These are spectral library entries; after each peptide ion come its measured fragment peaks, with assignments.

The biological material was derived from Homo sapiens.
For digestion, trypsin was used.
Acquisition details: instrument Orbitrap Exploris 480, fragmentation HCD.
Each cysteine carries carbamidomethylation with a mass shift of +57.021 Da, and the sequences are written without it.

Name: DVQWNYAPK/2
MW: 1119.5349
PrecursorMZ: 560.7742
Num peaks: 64
120.081 15
127.087 5
129.102 15 y1-H2O
130.086 5 y1-NH3
136.076 28 Imm-Y
147.113 9 y1
171.076 6
171.113 6
175.119 4
185.165 20
187.108 44 a2
187.144 4
190.053 6
201.124 6
213.033 100
213.039 5
213.160 4
215.103 10 b2
215.139 5
226.119 5
227.294 60
227.302 10
244.165 20 y2
265.118 13
293.113 7
300.117 10
336.997 8
343.161 6 b3
348.997 5
367.008 17
411.199 5
413.165 41
431.237 4
444.722 6
445.224 7
446.222 4
455.245 5
467.027 7
478.266 7 y4
484.990 7
486.986 16
504.761 6
504.996 5
521.250 4
529.263 4
535.605 6
540.938 8
592.310 8 y5
595.263 5
673.364 5
679.357 6
692.334 5
699.014 5
707.314 5
710.347 8
729.364 5
778.389 15 y6
796.399 8
810.903 7
827.430 4
828.431 15
889.419 5 y7-NH3
906.447 10 y7
909.445 15
Confidence in the match: very strong